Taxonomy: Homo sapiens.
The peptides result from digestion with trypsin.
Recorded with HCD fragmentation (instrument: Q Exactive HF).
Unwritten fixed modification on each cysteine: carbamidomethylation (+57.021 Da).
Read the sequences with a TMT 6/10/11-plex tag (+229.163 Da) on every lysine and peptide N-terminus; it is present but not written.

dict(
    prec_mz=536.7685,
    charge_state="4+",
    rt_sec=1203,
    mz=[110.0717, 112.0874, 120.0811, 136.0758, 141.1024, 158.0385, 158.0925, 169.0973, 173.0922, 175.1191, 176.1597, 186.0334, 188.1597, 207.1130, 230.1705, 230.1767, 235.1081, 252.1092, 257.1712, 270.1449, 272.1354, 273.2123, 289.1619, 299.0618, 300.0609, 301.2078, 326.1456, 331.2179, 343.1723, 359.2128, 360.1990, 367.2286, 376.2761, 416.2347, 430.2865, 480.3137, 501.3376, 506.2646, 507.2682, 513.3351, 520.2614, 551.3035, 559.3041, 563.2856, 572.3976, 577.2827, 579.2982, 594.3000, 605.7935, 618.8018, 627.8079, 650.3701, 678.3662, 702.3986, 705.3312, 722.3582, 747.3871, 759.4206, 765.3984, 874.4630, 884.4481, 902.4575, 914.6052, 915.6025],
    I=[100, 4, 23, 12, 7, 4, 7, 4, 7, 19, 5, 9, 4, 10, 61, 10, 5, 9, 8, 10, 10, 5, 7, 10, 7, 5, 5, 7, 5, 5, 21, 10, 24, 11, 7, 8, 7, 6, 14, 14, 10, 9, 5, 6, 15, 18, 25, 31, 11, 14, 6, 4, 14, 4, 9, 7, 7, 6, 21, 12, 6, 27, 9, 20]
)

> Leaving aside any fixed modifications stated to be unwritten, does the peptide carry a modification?
No, none.

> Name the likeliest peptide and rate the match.
1) EGYVSHHNTPAQSFANR: 0.99

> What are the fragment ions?
110.0717 (immonium H), 112.0874 (immonium R-NH3), 120.0811 (immonium F), 136.0758 (immonium Y), 141.1024 (internal-PA-CO), 158.0925 (y1-NH3), 169.0973 (internal-PA), 175.1191 (y1), 207.1130 (internal-SF-CO), 230.1705 (tag ion), 235.1081 (internal-SF), 252.1092 (internal-HN), 270.1449 (internal-TPA), 272.1354 (y2-NH3), 289.1619 (y2), 331.2179 (a1), 343.1723 (y3-NH3), 359.2128 (b1), 360.1990 (y3), 416.2347 (b2), 507.2682 (y4), 520.2614 (b7++), 551.3035 (a3), 577.2827 (b8++), 579.2982 (b3), 594.3000 (y5), 618.8018 (b9-H2O++), 627.8079 (b9++), 650.3701 (a4), 678.3662 (b4), 705.3312 (y6-NH3), 722.3582 (y6), 747.3871 (b5-H2O), 765.3984 (b5), 874.4630 (a6), 884.4481 (b6-H2O), 902.4575 (b6)

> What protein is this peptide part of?
Protein FAM83B (FAM83B, Q5T0W9), residues 431 to 447.